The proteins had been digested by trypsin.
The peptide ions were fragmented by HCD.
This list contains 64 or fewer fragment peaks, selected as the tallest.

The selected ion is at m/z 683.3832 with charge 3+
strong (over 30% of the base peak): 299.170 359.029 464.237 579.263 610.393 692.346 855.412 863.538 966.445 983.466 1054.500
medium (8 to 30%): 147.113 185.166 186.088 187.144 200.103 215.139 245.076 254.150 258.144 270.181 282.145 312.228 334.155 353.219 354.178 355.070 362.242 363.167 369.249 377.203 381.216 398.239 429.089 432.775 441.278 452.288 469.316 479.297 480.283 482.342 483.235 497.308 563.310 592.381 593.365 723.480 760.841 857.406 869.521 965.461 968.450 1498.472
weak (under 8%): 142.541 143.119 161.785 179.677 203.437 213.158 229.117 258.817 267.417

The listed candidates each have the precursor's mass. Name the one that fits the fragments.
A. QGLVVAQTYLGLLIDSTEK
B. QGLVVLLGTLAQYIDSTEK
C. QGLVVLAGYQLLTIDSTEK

Result: B, QGLVVLLGTLAQYIDSTEK.

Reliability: 0.99
Assigned peaks:
y7	855.412
y6	692.346
y9	1054.500
y5	579.263
y8	983.466
y4	464.237
y8-NH3	966.445
b6	610.393
b9-H2O	863.538
b3	299.170
b4-NH3	381.216
b5	497.308
internal-AQ	200.103
internal-GLV	270.181
y3	377.203
b4	398.239
b5-NH3	480.283
y8-H2O	965.461
b5-H2O	479.297
b6-H2O	592.381
y2-H2O	258.144
internal-AQY	363.167
b6-NH3	593.365
y1	147.113
internal-GLVV	369.249
b7	723.480
b3-NH3	282.145
internal-LV-CO	185.166
internal-TL-CO	187.144
b2	186.088
a5	469.316
y8-H2O++	483.235
internal-TL	215.139
internal-LVV	312.228
internal-LV	213.158
internal-ID	229.117